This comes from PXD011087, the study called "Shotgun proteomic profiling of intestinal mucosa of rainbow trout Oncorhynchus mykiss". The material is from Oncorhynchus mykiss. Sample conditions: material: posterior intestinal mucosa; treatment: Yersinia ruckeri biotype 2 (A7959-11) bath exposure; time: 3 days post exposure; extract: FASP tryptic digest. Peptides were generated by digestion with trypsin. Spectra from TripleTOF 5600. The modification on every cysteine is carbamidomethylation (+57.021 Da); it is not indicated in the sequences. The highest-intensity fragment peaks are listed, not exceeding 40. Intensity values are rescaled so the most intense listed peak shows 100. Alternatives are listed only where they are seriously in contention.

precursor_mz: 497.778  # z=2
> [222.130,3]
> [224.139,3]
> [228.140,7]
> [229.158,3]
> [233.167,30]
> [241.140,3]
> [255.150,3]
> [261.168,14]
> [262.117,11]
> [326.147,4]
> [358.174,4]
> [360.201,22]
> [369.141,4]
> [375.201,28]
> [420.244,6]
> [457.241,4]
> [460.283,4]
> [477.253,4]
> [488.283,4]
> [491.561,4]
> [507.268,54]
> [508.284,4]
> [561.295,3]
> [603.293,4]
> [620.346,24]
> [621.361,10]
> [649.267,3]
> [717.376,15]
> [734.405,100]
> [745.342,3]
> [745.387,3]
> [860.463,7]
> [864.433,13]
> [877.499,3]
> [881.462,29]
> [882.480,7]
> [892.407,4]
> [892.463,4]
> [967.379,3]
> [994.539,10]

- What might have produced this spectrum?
  LFNLFGQR (very strong)

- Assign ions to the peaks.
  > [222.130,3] n/a
> [224.139,3] n/a
> [228.140,7] n/a
> [229.158,3] n/a
> [233.167,30] a2
> [241.140,3] n/a
> [255.150,3] n/a
> [261.168,14] n/a
> [262.117,11] internal FN
> [326.147,4] n/a
> [358.174,4] b3-NH3
> [360.201,22] y3
> [369.141,4] n/a
> [375.201,28] b3
> [420.244,6] n/a
> [457.241,4] n/a
> [460.283,4] n/a
> [477.253,4] n/a
> [488.283,4] b4
> [491.561,4] n/a
> [507.268,54] y4
> [508.284,4] n/a
> [561.295,3] n/a
> [603.293,4] n/a
> [620.346,24] y5
> [621.361,10] n/a
> [649.267,3] n/a
> [717.376,15] y6-NH3
> [734.405,100] y6
> [745.342,3] n/a
> [745.387,3] n/a
> [860.463,7] n/a
> [864.433,13] y7-NH3
> [877.499,3] n/a
> [881.462,29] y7
> [882.480,7] n/a
> [892.407,4] n/a
> [892.463,4] n/a
> [967.379,3] n/a
> [994.539,10] precursor